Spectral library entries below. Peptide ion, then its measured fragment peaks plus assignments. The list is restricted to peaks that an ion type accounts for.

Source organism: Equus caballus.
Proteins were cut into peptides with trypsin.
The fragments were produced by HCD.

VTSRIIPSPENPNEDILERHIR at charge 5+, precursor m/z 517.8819
157.097 20 internal PS-CO
167.081 21 internal PS-H2O
173.128 21 a2
175.119 54 y1
185.092 18 internal PS
199.108 20 internal PE-CO
199.180 16 internal II-CO
201.123 18 b2
212.103 16 internal NP
227.102 37 internal PE
227.175 9 internal II
244.093 8 internal EN
288.203 8 y2
291.185 10 y4^2
341.145 37 internal PEN
345.187 8 internal TSR
411.189 10 internal PSPE
412.251 10 y6^2
425.262 15 y3
444.255 41 b4
464.584 26 y11^3
468.790 60 y7^2
470.306 11 internal SRII
526.303 34 y8^2
529.344 17 a5
557.341 45 b5
581.820 18 y9-H2O^2
590.825 42 y9^2
642.430 26 a6
647.846 48 y10^2
670.425 64 b6
687.368 9 y11-H2O^2
687.860 28 y11-NH3^2
693.379 11 y5-NH3
696.372 100 y11^2
744.885 12 y12-NH3^2
753.393 28 y12^2
806.461 11 y6-NH3
817.914 10 y13^2
826.516 10 a8
836.499 18 b8-H2O
854.510 33 b8
866.441 23 y14^2
1080.603 9 b10
Conf.: 99%

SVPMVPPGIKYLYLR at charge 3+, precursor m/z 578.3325
155.081 26 internal PG
159.113 77 a2
169.097 6 b2-H2O
169.134 11 internal VP-CO
175.119 39 y1
187.108 19 b2
195.113 8 internal PP
197.128 8 internal VP
201.106 66 internal PM-CO
229.100 70 internal PM
249.159 9 internal YL-CO
252.134 13 internal PPG
268.165 11 internal PGI
277.154 7 internal YL
328.168 9 internal VPM
365.218 13 internal PPGI
451.266 14 y3
493.316 6 internal PPGIK
513.314 7 y8^2
561.837 56 y9^2
564.351 21 y4
610.363 100 y10^2
727.414 60 y5
855.504 38 y6
1025.613 20 y8
1122.666 52 y9
Conf.: 99%

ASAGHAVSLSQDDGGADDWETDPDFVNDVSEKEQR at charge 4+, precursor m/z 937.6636
159.092 67 immonium W
175.119 44 y1
213.087 39 internal DP
216.098 15 internal SQ
303.177 21 y2
331.123 13 internal SQD
360.153 36 internal PDF
424.191 13 b5
432.221 14 y3
495.232 48 b6
560.315 15 y4
594.297 55 b7
663.320 14 b8-H2O
675.832 14 y11^2
681.325 18 b8
688.296 13 internal PDFVND
773.362 13 y13-NH3^2
776.397 84 y6
781.877 100 y13^2
794.425 17 b9
863.444 17 b10-H2O
875.457 35 y7
881.435 14 b10
889.916 19 y15^2
990.478 16 y8
1104.531 80 y9
1203.595 42 y10
1562.752 68 y13
Conf.: 99%

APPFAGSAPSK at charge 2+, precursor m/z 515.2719
141.102 87 a2
147.113 31 y1
169.097 45 b2
217.134 14 internal PF-CO
219.111 9 internal FA
245.127 9 internal PF
331.197 71 y3
402.236 33 y4
431.228 16 y9^2
479.755 35 y10^2
531.256 11 internal PFAGSA
546.290 16 y6
617.326 32 y7
764.399 32 y8
861.444 100 y9
Conf.: 99%

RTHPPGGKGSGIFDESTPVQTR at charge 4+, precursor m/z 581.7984
158.093 3 y1-NH3
169.133 10 internal PV-CO
175.119 24 y1
197.129 5 internal PV
245.077 6 internal DE
258.155 6 b2
263.103 5 internal FD
276.168 3 y2
300.677 18 y5^2
325.187 5 internal PVQ
367.220 15 a3
387.199 5 y3-NH3
395.215 74 b3
404.226 20 y3
469.910 7 b14^3
492.266 7 b4
503.294 18 y4
516.772 5 b11^2
572.292 3 b5-NH3
573.310 10 b12^2
600.347 100 y5
701.398 11 y6
703.368 3 b7
704.368 11 b14^2
788.425 21 y7
803.387 5 b16-H2O^2
899.472 3 y8-H2O
917.466 9 y8
1032.504 10 y9
Conf.: 99%